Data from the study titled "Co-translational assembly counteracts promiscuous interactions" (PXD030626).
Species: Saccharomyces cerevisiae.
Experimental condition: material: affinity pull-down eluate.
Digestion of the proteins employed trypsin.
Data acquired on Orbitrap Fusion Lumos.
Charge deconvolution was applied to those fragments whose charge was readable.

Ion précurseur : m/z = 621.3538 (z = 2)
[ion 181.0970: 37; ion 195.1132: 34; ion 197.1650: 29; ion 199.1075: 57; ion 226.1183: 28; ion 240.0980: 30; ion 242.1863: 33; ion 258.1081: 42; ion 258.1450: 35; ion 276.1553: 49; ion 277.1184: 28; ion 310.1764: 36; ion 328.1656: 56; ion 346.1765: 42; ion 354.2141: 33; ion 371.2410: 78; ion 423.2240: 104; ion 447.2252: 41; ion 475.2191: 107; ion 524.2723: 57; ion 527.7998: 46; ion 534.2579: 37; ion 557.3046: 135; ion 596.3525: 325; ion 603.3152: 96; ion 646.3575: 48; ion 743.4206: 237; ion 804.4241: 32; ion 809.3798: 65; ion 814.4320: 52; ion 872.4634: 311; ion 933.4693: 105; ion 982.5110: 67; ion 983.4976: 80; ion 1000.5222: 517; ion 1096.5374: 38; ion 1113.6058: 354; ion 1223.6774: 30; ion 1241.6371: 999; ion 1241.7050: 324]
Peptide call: KLQEFPQPVR (prob. 0.99)
Mods: none
Elemental formula: C57H92N16O15
Monoisotopic mass: 1240.6928 Da
Error: +0.2 ppm
Explained intensity: 50%
Bond coverage: 5 of 9
Measured neutral mass: 1240.693 Da
Identified fragments: 1000.5222 (y(8)+), 1113.6058 (y(9)+), 596.3525 (y(5)+), 1241.7050 (p+), 872.4634 (y(7)+), 557.3046 (y(9)++), 983.4976 (y(8)-NH3+), 371.2410 (y(3)+), 982.5110 (y(8)-H2O+), 646.3575 (b(5)+), 258.1081 (int. QE), 242.1863 (b(2)+), 354.2141 (y(3)-NH3+), 240.0980 (int. QE-H2O), 277.1184 (int. EF), 226.1183 (int. PQ)